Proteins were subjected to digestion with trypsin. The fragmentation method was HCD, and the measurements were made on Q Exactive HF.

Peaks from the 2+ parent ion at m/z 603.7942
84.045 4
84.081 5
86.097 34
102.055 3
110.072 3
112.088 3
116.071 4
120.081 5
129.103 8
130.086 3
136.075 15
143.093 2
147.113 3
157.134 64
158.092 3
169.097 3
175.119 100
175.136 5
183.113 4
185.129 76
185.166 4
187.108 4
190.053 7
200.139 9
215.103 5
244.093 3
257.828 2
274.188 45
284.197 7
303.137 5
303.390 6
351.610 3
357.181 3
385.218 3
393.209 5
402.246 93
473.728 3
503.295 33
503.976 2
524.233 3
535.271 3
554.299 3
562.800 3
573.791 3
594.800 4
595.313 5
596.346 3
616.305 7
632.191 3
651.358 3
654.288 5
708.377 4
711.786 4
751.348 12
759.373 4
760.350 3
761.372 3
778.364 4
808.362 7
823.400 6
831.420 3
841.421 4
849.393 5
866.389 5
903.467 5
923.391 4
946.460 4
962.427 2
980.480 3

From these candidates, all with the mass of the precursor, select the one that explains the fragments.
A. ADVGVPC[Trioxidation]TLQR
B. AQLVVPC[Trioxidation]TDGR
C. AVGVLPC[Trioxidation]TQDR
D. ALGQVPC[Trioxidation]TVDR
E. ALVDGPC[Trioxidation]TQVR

ALVDGPC[Trioxidation]TQVR, listed as E. Matched b and y ions by option: 1 for A, 2 for B, 1 for C, 2 for D and 10 for E.

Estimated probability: 90%
Annotated peaks:
175.119: y1
274.188: y2
402.246: y3
503.295: y4
654.288: y5
751.348: y6
808.362: y7
923.391: y8
185.129: b2
284.197: b3
158.092: y1-NH3
385.218: y3-NH3
157.134: a2
187.108: VD-CO internal
215.103: VD internal
84.045: Imm-Q-NH3
86.097: Imm-L/I
112.088: Imm-R-NH3